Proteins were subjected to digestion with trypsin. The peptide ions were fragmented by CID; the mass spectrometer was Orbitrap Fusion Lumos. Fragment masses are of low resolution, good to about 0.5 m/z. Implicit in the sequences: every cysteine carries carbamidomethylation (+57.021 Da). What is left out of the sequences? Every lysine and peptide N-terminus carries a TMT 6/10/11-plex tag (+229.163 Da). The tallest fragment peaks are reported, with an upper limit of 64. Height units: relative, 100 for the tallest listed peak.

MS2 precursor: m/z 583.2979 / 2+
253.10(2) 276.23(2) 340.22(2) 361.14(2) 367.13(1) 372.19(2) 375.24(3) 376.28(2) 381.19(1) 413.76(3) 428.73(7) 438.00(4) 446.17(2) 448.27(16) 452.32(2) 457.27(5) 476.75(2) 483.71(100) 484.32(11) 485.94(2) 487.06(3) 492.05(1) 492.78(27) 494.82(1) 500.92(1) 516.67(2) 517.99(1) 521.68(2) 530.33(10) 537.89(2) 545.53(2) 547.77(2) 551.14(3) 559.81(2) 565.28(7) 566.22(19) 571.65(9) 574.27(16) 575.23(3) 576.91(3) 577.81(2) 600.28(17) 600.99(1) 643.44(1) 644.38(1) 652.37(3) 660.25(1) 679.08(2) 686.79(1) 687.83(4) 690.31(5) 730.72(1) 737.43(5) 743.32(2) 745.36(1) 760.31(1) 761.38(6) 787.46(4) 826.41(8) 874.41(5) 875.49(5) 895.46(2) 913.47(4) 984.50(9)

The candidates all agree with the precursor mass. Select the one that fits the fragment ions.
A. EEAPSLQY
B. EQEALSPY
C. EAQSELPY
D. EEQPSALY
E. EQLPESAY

Choice E (EQLPESAY). b and y ions matched: 2 for A, 4 for B, 2 for C, 1 for D and 9 for E.

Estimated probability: 98%
Peaks accounted for:
- y5, 566.22
- b3, 600.28
- precursor-H2O++, 574.27
- b7, 984.50
- b5, 826.41
- b6, 913.47
- b6-H2O, 895.46